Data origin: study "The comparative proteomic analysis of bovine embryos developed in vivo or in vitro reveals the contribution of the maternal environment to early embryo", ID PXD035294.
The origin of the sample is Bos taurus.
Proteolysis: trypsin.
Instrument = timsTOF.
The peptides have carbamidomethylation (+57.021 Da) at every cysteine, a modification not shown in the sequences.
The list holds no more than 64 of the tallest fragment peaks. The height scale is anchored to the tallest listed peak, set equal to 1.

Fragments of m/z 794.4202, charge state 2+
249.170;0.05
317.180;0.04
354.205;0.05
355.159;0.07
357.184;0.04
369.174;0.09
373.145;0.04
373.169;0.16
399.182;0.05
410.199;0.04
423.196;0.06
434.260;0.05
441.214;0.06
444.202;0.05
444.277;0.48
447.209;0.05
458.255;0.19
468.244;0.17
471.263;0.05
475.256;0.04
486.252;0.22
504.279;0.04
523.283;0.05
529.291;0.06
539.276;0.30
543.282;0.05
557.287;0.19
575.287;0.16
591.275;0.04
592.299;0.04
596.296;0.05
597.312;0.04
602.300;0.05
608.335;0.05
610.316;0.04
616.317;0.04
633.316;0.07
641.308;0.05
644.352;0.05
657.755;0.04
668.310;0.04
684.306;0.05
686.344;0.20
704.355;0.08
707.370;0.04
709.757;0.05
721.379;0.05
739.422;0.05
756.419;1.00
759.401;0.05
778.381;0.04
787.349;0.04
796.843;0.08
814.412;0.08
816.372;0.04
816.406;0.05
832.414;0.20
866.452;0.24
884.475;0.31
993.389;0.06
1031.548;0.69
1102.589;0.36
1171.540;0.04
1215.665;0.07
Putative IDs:
1) ASVDLAFQPSQPLSK - 90%
Modifications: none; Chemical formula: C71H114N18O23; Calculated monoisotopic mass: 1586.8304 Da; Mass error: -2.9 ppm; Protein: Tuberin (TSC2, A0A3Q1MMP5); Location: 1367-1381; Observed mass: 1586.826 Da
Peak assignments: 355.16 -> b4-H2O | 373.17 -> b4 | 410.20 -> PSQP internal | 444.28 -> y4 | 458.26 -> a5 | 468.24 -> b5-H2O | 486.25 -> b5 | 523.28 -> PSQPL internal | 529.29 -> a6 | 539.28 -> b6-H2O | 543.28 -> y10-NH3 2+ | 557.29 -> b6 | 608.34 -> y11 2+ | 610.32 -> PSQPLS internal | 686.34 -> b7-H2O | 704.36 -> b7 | 756.42 -> y7 | 832.41 -> b8 | 884.48 -> y8 | 1031.55 -> y9 | 1102.59 -> y10 | 1215.67 -> y11